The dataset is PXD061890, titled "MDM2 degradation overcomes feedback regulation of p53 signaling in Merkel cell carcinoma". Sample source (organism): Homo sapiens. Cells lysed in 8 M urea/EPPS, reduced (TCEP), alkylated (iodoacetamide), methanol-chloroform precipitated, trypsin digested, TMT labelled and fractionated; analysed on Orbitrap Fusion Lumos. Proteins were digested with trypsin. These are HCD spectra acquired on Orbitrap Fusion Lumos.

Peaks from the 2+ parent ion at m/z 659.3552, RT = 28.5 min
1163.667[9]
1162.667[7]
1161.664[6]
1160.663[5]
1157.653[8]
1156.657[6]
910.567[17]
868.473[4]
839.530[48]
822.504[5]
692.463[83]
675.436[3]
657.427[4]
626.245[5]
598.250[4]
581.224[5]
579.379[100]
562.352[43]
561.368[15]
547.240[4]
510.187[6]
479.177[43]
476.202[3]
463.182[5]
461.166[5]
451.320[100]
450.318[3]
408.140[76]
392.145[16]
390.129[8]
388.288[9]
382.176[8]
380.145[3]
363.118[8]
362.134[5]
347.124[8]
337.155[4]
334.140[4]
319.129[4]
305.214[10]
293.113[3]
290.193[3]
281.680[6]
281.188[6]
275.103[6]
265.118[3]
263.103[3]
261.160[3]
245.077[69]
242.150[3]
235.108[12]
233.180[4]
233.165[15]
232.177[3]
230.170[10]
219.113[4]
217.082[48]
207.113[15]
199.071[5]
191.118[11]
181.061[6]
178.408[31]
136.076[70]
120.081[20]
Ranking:
1. DEYAFLQK(+304.21) [99%]
Chemical formula: C55[13C]7H93N11[15N]2O18 | Calculated mass: 1316.6937 Da | Explained intensity: 80% | Backbone bonds with an ion: 6 of 7 | Protein match: Dynamin-1-like protein (DNM1L, O00429) | Protein's organism: Homo sapiens | Stretches of unproven order: D1-E2
Identified fragments:
120.08 imm. F
136.08 imm. Y
191.12 internal AF-CO
207.11 internal YA-CO
217.08 a(2)+
219.11 internal AF
233.17 internal FL-CO
235.11 internal YA
242.15 internal LQ
245.08 b(2)+
261.16 internal FL
265.12 internal EY-CO
275.10 internal EY-H2O
293.11 internal EY
305.21 intact tag
380.15 a(3)+
382.18 internal YAF
390.13 b(3)-H2O+
408.14 b(3)+
451.32 y(1)+
461.17 b(4)-H2O+
479.18 b(4)+
561.37 y(2)-H2O+
562.35 y(2)-NH3+
579.38 y(2)+
598.25 a(5)+
626.25 b(5)+
675.44 y(3)-NH3+
692.46 y(3)+
822.50 y(4)-NH3+
839.53 y(4)+
910.57 y(5)+